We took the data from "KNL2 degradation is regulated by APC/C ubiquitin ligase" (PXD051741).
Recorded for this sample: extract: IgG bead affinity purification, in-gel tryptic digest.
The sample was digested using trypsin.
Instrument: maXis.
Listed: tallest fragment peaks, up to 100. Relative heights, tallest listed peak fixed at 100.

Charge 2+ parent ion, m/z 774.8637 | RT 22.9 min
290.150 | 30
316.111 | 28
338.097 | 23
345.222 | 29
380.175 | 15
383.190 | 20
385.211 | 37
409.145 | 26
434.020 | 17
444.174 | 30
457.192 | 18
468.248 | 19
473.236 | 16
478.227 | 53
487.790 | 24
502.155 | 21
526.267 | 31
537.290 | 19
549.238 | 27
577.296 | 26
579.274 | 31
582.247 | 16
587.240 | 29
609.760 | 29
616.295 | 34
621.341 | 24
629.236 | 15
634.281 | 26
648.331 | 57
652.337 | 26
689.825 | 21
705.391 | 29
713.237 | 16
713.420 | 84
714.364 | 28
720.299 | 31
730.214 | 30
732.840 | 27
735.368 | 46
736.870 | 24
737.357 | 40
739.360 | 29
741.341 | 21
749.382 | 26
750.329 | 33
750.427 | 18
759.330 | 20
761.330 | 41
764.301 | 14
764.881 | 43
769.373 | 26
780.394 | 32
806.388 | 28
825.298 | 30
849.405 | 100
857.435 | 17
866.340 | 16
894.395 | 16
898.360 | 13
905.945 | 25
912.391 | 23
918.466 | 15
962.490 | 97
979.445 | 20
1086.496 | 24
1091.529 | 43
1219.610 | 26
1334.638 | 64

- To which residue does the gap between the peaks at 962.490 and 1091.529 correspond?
  The gap is 129.039, which matches glutamate (E), residue mass 129.043.

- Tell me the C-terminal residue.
  That is arginine (R).

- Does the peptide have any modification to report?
  None.

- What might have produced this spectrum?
  - SQNQELNSGLTSDR 99%

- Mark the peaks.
  290.150 -> y2; 478.227 -> y4; 648.331 -> y6; 735.368 -> y7; 849.405 -> y8; 962.490 -> y9; 1091.529 -> y10; 1219.610 -> y11; 587.240 -> b5; 473.236 -> y9-NH3 2+

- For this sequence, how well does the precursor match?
  theoretical_mz=774.8661; error=-3.1 ppm.

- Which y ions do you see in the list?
  y2, y4, y6, y7, y8, y9, y10 and y11.

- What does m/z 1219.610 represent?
  m/z 1219.610: y11, the last 11 residues (QELNSGLTSDR), charge 1+.